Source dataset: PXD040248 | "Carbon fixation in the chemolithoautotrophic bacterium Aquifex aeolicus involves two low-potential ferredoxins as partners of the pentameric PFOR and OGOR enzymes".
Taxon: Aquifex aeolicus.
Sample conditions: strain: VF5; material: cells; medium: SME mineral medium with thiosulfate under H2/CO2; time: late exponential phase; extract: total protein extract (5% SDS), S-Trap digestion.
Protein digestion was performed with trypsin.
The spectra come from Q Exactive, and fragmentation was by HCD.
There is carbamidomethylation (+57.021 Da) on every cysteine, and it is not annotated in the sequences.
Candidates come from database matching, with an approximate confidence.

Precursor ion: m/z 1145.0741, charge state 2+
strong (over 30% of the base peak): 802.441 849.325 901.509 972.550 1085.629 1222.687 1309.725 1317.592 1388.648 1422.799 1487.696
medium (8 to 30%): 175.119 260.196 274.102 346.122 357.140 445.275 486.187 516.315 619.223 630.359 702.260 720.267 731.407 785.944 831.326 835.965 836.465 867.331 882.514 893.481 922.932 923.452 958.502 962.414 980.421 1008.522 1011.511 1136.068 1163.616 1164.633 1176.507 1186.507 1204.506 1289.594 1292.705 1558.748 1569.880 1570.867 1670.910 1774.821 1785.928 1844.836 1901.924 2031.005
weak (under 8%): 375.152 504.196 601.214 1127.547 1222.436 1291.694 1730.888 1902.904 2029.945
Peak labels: y2+ = 260.196; y4+ = 445.275; y5+ = 516.315; y6+ = 630.359; y7+ = 731.407; y8+ = 802.441; y9+ = 901.509; y10+ = 972.550; y11+ = 1085.629; y12+ = 1222.687; y13+ = 1309.725; y14+ = 1422.799; y15+ = 1569.880; y16+ = 1670.910; y16++ = 835.965; y17+ = 1785.928; y17++ = 893.481; y19++ = 1008.522; b3+ = 274.102; b4+ = 375.152; b5+ = 504.196; b6+ = 619.223; b7+ = 720.267; b8+ = 867.331; b9+ = 980.421; b11+ = 1204.506; b12+ = 1317.592; b13+ = 1388.648; b14+ = 1487.696; b15+ = 1558.748; b18+ = 1844.836; b18++ = 922.932; b19+ = 1901.924; b20+ = 2029.945; y13-H2O+ = 1291.694; y13-NH3+ = 1292.705; b4-H2O+ = 357.140; b5-H2O+ = 486.187; b6-H2O+ = 601.214; b7-H2O+ = 702.260; b8-H2O+ = 849.325; b9-H2O+ = 962.414; b11-H2O+ = 1186.507; a12+ = 1289.594; parent-H2O++ = 1136.068; int(TED) = 346.122; y16++ isotope = 836.465
Proposed peptide: SGETEDTFISHLAVATNAGQIK (0.99)
Molecular formula: C98H157N27O36 | Source protein: Enolase (eno, O66778) | Location: 365-386 | Order not fixed by the main ion series: S1-E3, I21-K22